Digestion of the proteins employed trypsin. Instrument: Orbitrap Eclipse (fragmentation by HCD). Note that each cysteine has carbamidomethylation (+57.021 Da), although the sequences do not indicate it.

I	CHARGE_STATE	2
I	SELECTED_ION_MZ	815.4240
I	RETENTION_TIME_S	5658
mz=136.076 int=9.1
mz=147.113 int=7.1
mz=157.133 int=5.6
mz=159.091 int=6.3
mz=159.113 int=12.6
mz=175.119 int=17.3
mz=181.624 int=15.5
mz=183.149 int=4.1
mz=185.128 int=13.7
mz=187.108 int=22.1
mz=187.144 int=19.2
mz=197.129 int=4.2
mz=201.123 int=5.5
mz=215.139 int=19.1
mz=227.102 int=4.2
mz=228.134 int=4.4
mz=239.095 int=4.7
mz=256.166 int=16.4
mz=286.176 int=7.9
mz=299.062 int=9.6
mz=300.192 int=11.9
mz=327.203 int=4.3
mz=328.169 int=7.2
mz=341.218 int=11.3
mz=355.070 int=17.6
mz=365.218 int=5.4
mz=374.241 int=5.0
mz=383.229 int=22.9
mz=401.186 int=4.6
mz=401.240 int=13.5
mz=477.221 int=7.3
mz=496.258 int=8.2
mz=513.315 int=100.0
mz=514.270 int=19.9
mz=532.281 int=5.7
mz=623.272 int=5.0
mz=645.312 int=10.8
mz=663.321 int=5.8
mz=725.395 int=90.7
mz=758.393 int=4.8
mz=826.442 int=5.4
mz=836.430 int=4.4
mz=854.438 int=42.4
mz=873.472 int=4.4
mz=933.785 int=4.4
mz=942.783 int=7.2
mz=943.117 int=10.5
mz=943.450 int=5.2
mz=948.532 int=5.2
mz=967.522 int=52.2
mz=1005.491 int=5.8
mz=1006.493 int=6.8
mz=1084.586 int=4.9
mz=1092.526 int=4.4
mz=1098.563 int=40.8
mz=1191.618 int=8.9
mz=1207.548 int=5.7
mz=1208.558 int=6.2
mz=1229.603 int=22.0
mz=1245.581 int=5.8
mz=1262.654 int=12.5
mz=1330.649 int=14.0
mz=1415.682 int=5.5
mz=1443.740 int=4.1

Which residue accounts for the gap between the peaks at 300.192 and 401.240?
Delta = 101.048; match: threonine (T) (residue mass 101.048).

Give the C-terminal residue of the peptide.
Arginine [R].

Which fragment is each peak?
175.119 → y1 +R
513.315 → y4 +PQL
725.395 → y6 +PD
854.438 → y7 +E
967.522 → y8 +L
1098.563 → y9 +M
1229.603 → y10 +M
1330.649 → y11 +T
1443.740 → y12 +L
187.108 → b2 +SV
300.192 → b3 +L
401.240 → b4 +T
532.281 → b5 +M
663.321 → b6 +M
836.430 → y7-H2O
383.229 → b4-H2O
514.270 → b5-H2O
645.312 → b6-H2O
758.393 → b7-H2O
159.113 → a2
187.144 → int LT-CO
197.129 → int LT-H2O
215.139 → int LT
227.102 → int EP
477.221 → int LTMM

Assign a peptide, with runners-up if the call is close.
SVLTMMLEPDPQLR, 0.99

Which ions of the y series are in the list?
y1, y4, y6, y7, y8, y9, y10, y11 and y12.

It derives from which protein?
Membrane-associated tyrosine- and threonine-specific cdc2-inhibitory kinase (Pkmyt1, G3IFB6), residues 325 to 338 (not unique: other genes encoding it, 1).

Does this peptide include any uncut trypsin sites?
No missed cleavages.